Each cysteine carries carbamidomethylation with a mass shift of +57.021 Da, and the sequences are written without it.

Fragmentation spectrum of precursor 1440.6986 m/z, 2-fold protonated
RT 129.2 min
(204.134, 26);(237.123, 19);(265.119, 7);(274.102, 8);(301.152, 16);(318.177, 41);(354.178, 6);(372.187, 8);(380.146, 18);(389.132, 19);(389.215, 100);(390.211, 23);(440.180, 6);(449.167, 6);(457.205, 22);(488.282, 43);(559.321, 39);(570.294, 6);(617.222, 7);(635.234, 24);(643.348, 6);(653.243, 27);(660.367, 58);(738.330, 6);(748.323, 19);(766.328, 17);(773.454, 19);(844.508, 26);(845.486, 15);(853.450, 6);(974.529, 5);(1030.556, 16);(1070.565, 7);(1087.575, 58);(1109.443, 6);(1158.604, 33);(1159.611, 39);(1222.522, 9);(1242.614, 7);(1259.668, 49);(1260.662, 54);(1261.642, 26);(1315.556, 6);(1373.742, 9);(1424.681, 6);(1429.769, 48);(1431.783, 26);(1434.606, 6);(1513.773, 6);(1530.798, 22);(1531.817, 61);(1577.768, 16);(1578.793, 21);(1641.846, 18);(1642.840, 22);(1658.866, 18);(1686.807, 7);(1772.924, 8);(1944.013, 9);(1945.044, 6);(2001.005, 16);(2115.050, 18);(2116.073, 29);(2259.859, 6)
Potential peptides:
#1 TYDSADLNGGN[+0.9840]LQTGLTAGGEALTAVANGK (prob. 0.70)
#2 TYDSADLN[+0.9840]GGNLQTGLTAGGEALTAVANGK (prob. 0.20)
The doubt is over which residue is modified.
Protein match: Flagellin (fliC, P04949) | Organism: Escherichia coli
What each peak is under the best match: 204.13 y2; 237.12 a2; 265.12 b2; 274.10 int(DSA); 301.15 y3-NH3; 318.18 y3; 372.19 y4-NH3; 380.15 b3; 389.13 int(DSAD); 389.22 y4; 449.17 b4-H2O; 488.28 y5; 559.32 y6; 635.23 b6-H2O; 643.35 y7-NH3; 653.24 b6; 660.37 y7; 738.33 a7; 748.32 b7-H2O; 766.33 b7; 773.45 y8; 1030.56 y11; 1087.58 y12; 1109.44 b11; 1158.60 y13; 1159.61 y13+i; 1222.52 b12; 1259.67 y14; 1260.66 y14+i; 1429.77 y16; 1434.61 b14-NH3; 1513.77 y17-NH3; 1530.80 y17; 1641.85 y18-NH3; 1642.84 y18-NH3+i; 1658.87 y18; 1944.01 y21; 2001.01 y22; 2115.05 y23

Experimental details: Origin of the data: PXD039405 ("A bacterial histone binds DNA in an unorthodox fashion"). Recorded for this sample: organism: Bdellovibrio bacteriovorus; material: cells; extract: whole cell extract; method: Q Exactive, HCD, 120 min gradient. Digestion was done with trypsin. Fragmentation by HCD.